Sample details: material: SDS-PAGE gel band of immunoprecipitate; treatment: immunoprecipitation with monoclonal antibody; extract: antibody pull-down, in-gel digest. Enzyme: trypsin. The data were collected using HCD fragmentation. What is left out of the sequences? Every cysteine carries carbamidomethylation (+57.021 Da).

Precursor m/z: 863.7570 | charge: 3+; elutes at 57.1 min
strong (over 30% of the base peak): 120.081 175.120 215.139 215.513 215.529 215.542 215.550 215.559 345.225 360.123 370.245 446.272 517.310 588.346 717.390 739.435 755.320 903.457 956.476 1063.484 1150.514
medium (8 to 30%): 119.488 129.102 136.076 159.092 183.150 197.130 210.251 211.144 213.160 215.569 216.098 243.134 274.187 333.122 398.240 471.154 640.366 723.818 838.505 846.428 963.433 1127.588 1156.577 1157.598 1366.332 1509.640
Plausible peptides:
  AGVGLLEVVLEPDM[+15.9949]SCGEEAATAVR - secure, 99%
PTMs: oxidation on M14
Formula: C108H181N29O40S2
Calculated mass: 2588.2462 Da
Precursor mass error: +1.1 ppm
Taxon: Homo sapiens
Neutral mass: 2588.249 Da
Matched peaks: y1+ at 175.120; y2+ at 274.187; y3+ at 345.225; y4+ at 446.272; y5+ at 517.310; y6+ at 588.346; y7+ at 717.390; y8+ at 846.428; y9+ at 903.457; y10+ at 1063.484; y11+ at 1150.514; y14+ at 1509.640; y14++ at 755.320; b5+ at 398.240; b7+ at 640.366; b8+ at 739.435; b9+ at 838.505; a5+ at 370.245; VL internal at 213.160; LE-CO internal at 215.139; LE internal at 243.134; PDM[+15.9949] internal at 360.123